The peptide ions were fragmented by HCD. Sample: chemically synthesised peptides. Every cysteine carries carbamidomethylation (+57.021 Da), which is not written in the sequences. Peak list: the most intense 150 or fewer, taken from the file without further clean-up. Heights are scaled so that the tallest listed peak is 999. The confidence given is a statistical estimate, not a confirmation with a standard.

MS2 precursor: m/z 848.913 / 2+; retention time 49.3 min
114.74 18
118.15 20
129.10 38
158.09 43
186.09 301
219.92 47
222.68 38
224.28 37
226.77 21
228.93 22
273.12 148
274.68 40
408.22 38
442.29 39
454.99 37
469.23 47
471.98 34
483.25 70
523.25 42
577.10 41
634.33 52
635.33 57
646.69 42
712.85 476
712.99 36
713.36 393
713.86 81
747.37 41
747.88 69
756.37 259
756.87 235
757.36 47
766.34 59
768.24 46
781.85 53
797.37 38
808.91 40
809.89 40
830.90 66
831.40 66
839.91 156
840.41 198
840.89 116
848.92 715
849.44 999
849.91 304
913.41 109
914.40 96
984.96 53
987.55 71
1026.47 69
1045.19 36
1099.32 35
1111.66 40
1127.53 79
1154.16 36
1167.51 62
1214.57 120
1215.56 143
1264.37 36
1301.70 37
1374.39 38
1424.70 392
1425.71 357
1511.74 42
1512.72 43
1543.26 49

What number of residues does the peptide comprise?
It has 15 residues.

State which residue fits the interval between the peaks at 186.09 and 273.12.
The distance between the peaks is 87.03, which fits the residue mass of serine (S), 87.03.

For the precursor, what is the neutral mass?
Neutral mass: 1695.811 Da; formula: (m/z − 1.00728) × 2.

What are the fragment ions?
408.22	y3 +FNK
523.25	y4 +D
766.34	y6 +NE
913.41	y7 +F
1026.47	y8 +L
1127.53	y9 +T
1214.57	y10 +S
1424.70	y12 +PI
712.85	y12^2
1511.74	y13 +S
756.37	y13^2
186.09	b2 +NA
273.12	b3 +S
483.25	b5 +PI
129.10	y1-H2O
747.37	y13-H2O^2
158.09	a2
839.91	precursor-H2O^2
848.92	precursor^2
713.36	y12^2 M+1
713.86	y12^2 M+2
756.87	y13^2 M+1
840.41	precursor-H2O^2 M+1
1215.56	y10 M+1
1425.71	y12 M+1

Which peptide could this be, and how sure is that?
1. NASPISTLFNEDFNK: 99%

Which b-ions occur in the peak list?
b2, b3 and b5.

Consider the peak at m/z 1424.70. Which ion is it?
Ion: y12. m/z: 1424.70. Corresponds to the last 12 residues (PISTLFNEDFNK), charge 1+.

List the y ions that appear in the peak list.
y3, y4, y6, y7, y8, y9, y10, y12 and y13.